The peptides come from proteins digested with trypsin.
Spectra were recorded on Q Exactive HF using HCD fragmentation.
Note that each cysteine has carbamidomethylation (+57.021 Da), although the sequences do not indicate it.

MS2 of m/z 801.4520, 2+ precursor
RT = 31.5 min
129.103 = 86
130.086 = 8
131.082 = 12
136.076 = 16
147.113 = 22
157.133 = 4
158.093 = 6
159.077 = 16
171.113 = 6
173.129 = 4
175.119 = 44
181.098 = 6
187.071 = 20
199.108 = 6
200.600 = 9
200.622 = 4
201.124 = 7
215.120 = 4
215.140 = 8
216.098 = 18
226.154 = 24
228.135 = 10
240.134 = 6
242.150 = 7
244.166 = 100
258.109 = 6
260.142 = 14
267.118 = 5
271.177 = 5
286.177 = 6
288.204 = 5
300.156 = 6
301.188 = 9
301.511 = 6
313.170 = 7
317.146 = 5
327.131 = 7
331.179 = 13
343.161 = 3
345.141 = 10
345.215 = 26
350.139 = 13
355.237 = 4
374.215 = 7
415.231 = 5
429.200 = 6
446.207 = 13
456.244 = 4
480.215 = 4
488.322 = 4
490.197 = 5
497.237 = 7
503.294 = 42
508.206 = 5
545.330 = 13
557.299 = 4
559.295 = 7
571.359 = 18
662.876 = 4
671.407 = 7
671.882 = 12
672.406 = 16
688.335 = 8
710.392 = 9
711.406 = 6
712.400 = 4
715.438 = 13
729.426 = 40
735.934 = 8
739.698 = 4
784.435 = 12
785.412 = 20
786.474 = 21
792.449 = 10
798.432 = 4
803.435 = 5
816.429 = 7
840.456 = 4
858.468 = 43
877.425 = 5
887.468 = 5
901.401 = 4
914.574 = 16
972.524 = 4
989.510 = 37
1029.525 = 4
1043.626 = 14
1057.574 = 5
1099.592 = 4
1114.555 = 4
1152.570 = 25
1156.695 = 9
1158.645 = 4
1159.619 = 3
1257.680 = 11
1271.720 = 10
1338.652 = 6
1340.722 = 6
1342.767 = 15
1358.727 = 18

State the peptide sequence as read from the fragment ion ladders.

For the precursor at m/z 801.4520 in charge state 2+, the neutral mass is 1600.889 Da.

With water plus a proton (19.018) as the starting point, the y ladder from the C-terminus reads:
y1 147.113: +128.095 = K
y2 244.166: +97.053 = P
y3 345.215: +101.049 = T
y5 545.330: +200.115 = tentatively L/I + S, or T + V, order unknown
y7 715.438: +170.108 = tentatively A + V, or G + L/I, order unknown
y8 786.474: +71.036 = A
y9 914.574: +128.100 = K
y10 1043.626: +129.052 = E
y11 1156.695: +113.069 = L/I
y12 1271.720: +115.025 = D
y13 1342.767: +71.047 = A
The gap from the last y ion to the whole peptide (MH+) is 259.13, which corresponds to tentatively K + M, order unknown

From a start of one proton (1.007), the b ions read from the N-terminal end:
b2 260.142: +259.135 = tentatively K + M, order unknown
b3 331.179: +71.037 = A
b4 446.207: +115.028 = D
b5 559.295: +113.088 = L/I
b6 688.335: +129.040 = E
b7 816.429: +128.094 = K
b8 887.468: +71.039 = A
b10 1057.574: +170.106 = tentatively A + V, or G + L/I, order unknown
b12 1257.680: +200.106 = tentatively L/I + S, or T + V, order unknown
b13 1358.727: +101.047 = T
Beyond the last b ion, up to the whole peptide (MH+, less water): 225.16 = tentatively K + P, order unknown

These singly charged ions give only part of the sequence: [gap 259.135]ADLEKA[gap 170.106][gap 200.106]TPK. I and L are not distinguished.

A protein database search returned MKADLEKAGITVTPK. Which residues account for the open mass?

259.135 Da is MK, whose residues add up to 259.135.
170.106 Da is GI, whose residues add up to 170.106.
200.106 Da is TV, whose residues add up to 200.116.
Total: 1600.886 Da calculated, 1600.889 Da from the precursor.

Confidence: 99%
Ion assignments: 129.103 [y1-H2O], 130.086 [y1-NH3], 147.113 [y1], 226.154 [y2-H2O], 242.150 [int(AGI)], 244.166 [y2], 260.142 [b2], 300.156 [int(ADL)], 313.170 [b3-H2O], 331.179 [b3], 345.215 [y3], 429.200 [int(ADLE)], 446.207 [b4], 545.330 [y5], 559.295 [b5], 662.876 [y13-H2O²⁺], 671.882 [y13²⁺], 688.335 [b6], 715.438 [y7], 735.934 [y14²⁺], 786.474 [y8], 792.449 [precursor-H2O²⁺], 816.429 [b7], 887.468 [b8], 914.574 [y9], 1043.626 [y10], 1057.574 [b10], 1156.695 [y11], 1257.680 [b12], 1271.720 [y12], 1340.722 [b13-H2O], 1342.767 [y13], 1358.727 [b13]